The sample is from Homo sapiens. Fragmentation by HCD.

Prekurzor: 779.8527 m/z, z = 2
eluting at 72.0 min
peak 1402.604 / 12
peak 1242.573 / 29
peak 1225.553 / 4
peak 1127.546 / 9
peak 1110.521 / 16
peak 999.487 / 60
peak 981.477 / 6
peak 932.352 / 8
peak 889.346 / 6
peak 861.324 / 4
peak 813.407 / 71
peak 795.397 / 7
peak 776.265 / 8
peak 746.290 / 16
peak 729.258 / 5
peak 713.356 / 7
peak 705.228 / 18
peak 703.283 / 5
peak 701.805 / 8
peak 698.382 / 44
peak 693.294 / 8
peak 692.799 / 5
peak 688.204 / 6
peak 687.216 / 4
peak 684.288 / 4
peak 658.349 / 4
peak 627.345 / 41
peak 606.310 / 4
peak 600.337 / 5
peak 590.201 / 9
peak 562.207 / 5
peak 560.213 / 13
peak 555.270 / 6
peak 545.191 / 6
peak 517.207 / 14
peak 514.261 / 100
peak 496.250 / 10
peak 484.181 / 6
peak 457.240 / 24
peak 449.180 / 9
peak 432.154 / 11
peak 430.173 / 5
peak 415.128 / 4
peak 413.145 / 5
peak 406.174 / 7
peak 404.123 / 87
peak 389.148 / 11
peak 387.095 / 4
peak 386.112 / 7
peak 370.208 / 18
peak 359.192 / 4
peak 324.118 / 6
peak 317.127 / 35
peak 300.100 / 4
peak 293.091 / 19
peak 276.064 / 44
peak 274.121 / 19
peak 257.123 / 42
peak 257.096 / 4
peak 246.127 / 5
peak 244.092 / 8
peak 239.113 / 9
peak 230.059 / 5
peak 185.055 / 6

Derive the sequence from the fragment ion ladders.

The precursor ion (m/z 779.8527, charge 2+) has a neutral mass of 1557.691 Da.

From a start of water plus a proton (19.018), the y ions read from the C-terminal end:
y2 257.123: +238.105 = possibly H + T (order not shown)
y3 370.208: +113.085 = L/I
y4 457.240: +87.032 = S
y5 514.261: +57.021 = G
y6 627.345: +113.084 = L/I
y7 698.382: +71.037 = A
y8 813.407: +115.025 = D
y9 999.487: +186.080 = W
y10 1127.546: +128.059 = Q
y11 1242.573: +115.027 = D
y12 1402.604: +160.031 = C(+57.02)
Going from the last y ion to the whole peptide (MH+): 156.09 = possibly R, or G + V (order not shown)

b fragments, read from the N-terminus, starting with one proton (1.007):
b2 317.127: +316.120 = possibly C(+57.02) + R (order not shown)
b3 432.154: +115.027 = D
b4 560.213: +128.059 = Q
b5 746.290: +186.077 = W
b6 861.324: +115.034 = D
b7 932.352: +71.028 = A

The steps fix <156.09>C(+57.02)DQWDALGSL<238.105>, where a mass stands for residues that they leave open. L is written for L/I.

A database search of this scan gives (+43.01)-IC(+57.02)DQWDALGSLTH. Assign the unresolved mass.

156.09: (+43.01)-I, 156.090 by calculation
238.105: TH, 238.107 by calculation
Peptide mass: 1557.688 Da (calculated).

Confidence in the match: 99%
Peak assignments: 239.113 y2-H2O, 244.092 int(DQ), 257.123 y2, 276.064 int(C(+57.02)D), 317.127 b2, 359.192 int(GSLT), 370.208 y3, 404.123 int(C(+57.02)DQ), 430.173 int(DQW), 432.154 b3, 457.240 y4, 496.250 y5-H2O, 514.261 y5, 555.270 y10-H2O²⁺, 560.213 b4, 590.201 int(C(+57.02)DQW), 627.345 y6, 692.799 y12-H2O²⁺, 693.294 y12-NH3²⁺, 698.382 y7, 701.805 y12²⁺, 729.258 b5-NH3, 746.290 b5, 795.397 y8-H2O, 813.407 y8, 861.324 b6, 932.352 b7, 981.477 y9-H2O, 999.487 y9, 1110.521 y10-NH3, 1127.546 y10, 1225.553 y11-NH3, 1242.573 y11, 1402.604 y12